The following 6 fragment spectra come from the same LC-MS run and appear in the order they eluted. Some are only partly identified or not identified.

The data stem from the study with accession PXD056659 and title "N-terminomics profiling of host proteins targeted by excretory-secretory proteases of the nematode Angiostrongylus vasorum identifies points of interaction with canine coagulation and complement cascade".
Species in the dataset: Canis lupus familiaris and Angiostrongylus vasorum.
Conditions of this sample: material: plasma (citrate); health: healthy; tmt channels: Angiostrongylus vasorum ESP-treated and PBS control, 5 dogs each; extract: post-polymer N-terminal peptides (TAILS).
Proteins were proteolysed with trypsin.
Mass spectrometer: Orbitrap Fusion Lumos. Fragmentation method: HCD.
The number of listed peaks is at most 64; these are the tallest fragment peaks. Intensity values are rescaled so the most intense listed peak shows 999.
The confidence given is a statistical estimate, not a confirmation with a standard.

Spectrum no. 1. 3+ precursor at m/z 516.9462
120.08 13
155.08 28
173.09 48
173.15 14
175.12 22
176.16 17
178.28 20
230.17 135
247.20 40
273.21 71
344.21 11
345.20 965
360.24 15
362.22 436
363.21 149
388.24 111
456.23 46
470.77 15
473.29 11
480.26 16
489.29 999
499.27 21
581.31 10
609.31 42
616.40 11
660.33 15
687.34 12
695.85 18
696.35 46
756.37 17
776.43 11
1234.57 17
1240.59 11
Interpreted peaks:
- 175.12: y1
- 470.77: y5^2
- 480.26: b2
- 609.31: b3
- 756.37: b4
- 616.40: y3-NH3
- 776.43: y4-NH3
- 581.31: a3
- 120.08: Imm-F
- 230.17: tag ion
Putative peptide: (+229.16)-YSEFC(+57.02)TK(+229.16)R 0.80
Neutral mass: 1547.817 Da

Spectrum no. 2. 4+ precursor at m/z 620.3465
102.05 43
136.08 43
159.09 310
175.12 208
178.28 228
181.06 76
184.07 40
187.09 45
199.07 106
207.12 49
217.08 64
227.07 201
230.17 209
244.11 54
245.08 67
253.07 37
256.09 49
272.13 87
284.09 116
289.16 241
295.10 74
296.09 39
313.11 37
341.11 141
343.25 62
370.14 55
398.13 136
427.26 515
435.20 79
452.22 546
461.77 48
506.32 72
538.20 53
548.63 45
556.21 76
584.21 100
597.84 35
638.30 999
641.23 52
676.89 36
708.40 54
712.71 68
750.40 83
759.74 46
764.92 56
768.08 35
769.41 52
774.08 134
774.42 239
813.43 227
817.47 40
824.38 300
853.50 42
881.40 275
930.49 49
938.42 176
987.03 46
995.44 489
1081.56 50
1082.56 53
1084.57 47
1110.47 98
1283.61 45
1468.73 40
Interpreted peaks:
- 175.12: y1
- 853.50: y5
- 427.26: y5^2
- 548.63: y10^3
- 930.49: y12^2
- 987.03: y13^2
- 712.71: y14^3
- 343.25: b1
- 506.32: b2
- 676.89: b7^2
- 813.43: b10^2
- 817.47: b5-H2O
- 102.05: Imm-E
- 136.08: Imm-Y
- 230.17: tag ion
Putative peptide: (+229.16)-IYLSEC(+57.02)K(+229.16)TGN(+0.98)GK(+229.16)TYR 0.98
Elemental formula: C101[13C]12H183N24[15N]3O32S
Precursor error: +0.5 ppm
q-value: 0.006
Neutral mass: 2477.357 Da

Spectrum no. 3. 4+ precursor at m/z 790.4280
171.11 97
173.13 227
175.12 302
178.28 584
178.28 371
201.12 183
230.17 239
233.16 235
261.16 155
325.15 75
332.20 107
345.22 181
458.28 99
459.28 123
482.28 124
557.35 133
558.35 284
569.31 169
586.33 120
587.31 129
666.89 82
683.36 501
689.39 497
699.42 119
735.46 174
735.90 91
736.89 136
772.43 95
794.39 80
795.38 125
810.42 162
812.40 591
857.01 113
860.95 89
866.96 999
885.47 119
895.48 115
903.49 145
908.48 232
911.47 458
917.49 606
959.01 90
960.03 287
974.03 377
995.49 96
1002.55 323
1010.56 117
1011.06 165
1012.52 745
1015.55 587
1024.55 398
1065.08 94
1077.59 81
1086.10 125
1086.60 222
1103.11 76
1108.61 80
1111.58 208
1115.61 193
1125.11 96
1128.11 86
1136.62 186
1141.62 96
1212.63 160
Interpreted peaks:
- 175.12: y1
- 345.22: y3
- 482.28: y4
- 569.31: y5
- 683.36: y6
- 812.40: y7
- 911.47: y8
- 1012.52: y9
- 1111.58: y10
- 1212.63: y11
- 261.16: b2
- 332.20: b3
- 666.89: b9^2
- 866.96: b13^2
- 917.49: b14^2
- 974.03: b15^2
- 1024.55: b16^2
- 794.39: y7-H2O
- 795.38: y7-NH3
- 995.49: y9-NH3
- 908.48: b14-H2O^2
- 1015.55: b16-H2O^2
- 1065.08: b17-H2O^2
- 1115.61: b18-H2O^2
- 233.16: a2
- 171.11: internal GL
- 173.13: internal TV-CO
- 201.12: internal TV
- 230.17: tag ion
Putative peptide: IFALDQK(+229.16)MRPSTDTLTVTVENSHGLR 0.99
Elemental formula: C134[13C]4H229N38[15N]O43S
Precursor error: +2.3 ppm
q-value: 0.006
Neutral mass: 3157.683 Da

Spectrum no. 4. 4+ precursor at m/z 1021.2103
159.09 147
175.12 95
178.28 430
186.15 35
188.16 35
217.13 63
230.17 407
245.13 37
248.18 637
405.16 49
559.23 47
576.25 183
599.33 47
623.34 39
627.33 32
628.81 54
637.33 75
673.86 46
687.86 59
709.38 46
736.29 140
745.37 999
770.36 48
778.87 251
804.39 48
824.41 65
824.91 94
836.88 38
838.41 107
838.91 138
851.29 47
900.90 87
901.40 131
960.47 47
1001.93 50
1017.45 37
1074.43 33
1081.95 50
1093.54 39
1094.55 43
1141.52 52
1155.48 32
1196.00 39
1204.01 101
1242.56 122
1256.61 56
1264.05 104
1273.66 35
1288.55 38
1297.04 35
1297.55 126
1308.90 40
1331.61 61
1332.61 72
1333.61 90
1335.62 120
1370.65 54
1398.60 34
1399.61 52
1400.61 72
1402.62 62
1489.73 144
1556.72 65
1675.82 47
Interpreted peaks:
- 175.12: y1
- 576.25: y5
- 736.29: y6
- 1093.54: y7
- 1256.61: y8
- 628.81: y8^2
- 1370.65: y9
- 1556.72: y10
- 778.87: y10^2
- 900.90: y12^2
- 1001.93: y14^2
- 1081.95: y15^2
- 1155.48: y16^2
- 1204.01: y17^2
- 1297.04: y18^2
- 627.33: b4
- 1273.66: b7
- 637.33: b7^2
- 687.86: b8^2
- 1489.73: b9
- 745.37: b9^2
- 1675.82: b10
- 838.41: b10^2
- 960.47: b12^2
- 1141.52: b15^2
- 559.23: y5-NH3
- 770.36: y10-NH3^2
- 599.33: a4
- 217.13: internal PF-CO
- 245.13: internal PF
- 405.16: internal PFC(+57.02)
- 159.09: Imm-W
- 230.17: tag ion
- 838.91: b10^2 isotope
- 901.40: y12^2 isotope
- 1094.55: y7 isotope
Putative peptide: (+229.16)-Q(-17.03)QSAC(+57.02)K(+229.16)ETDWPFC(+57.02)SDEDWNYK(+229.16)C(+57.02)PSGC(+57.02)R 0.35 / (+229.16)-QQ(-17.03)SAC(+57.02)K(+229.16)ETDWPFC(+57.02)SDEDWNYK(+229.16)C(+57.02)PSGC(+57.02)R 0.35
Neutral mass: 4080.812 Da

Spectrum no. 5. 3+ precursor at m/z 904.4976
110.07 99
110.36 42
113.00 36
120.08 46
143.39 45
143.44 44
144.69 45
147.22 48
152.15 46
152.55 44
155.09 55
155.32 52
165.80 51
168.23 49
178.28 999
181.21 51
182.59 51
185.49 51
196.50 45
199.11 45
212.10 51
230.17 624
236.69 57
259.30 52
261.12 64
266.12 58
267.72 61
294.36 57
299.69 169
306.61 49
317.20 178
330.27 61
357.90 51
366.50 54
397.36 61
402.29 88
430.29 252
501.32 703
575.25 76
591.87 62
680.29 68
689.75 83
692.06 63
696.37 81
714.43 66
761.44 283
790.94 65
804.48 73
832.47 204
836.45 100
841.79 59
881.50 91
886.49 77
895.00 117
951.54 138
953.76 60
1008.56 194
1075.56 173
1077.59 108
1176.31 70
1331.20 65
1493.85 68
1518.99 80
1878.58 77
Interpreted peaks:
- 696.37: y6
- 317.20: b1
- 430.29: b2
- 501.32: b3
- 761.44: b5
- 832.47: b6
- 1075.56: b8
- 895.00: b12^2
- 951.54: b13^2
- 1008.56: b14^2
- 886.49: b12-NH3^2
- 402.29: a2
- 804.48: a6
- 575.25: internal PYAQD
- 714.43: internal VQEK(+229.16)
- 110.07: Imm-H
- 230.17: tag ion
Putative peptide: (+229.16)-SLAPYAQDVQEK(+229.16)LNHQLEGL 0.90
Elemental formula: C115[13C]8H197N29[15N]2O37
Precursor error: +0.5 ppm
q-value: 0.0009
From protein: Apolipoprotein A-IV (APOA4, E2RE76)
Neutral mass: 2710.471 Da

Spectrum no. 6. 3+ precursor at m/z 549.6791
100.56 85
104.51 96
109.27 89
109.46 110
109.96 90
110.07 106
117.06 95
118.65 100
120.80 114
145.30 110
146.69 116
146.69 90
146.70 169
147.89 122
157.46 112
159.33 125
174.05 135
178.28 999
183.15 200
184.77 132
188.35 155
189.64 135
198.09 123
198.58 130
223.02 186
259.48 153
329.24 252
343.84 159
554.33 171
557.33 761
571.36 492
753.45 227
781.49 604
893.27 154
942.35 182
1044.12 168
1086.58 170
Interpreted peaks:
- 571.36: y5
- 781.49: y7
- 329.24: b1
- 557.33: b3
- 753.45: b5
- 554.33: y5-NH3
Putative peptide: (+229.16)-VPMPVLPLPVLSR 0.90
Elemental formula: C75[13C]4H136N17[15N]O17S
Precursor error: -0.1 ppm
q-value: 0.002
From protein: Histidine-rich glycoprotein (FETUB, A0A8C0NY37)
Neutral mass: 1646.015 Da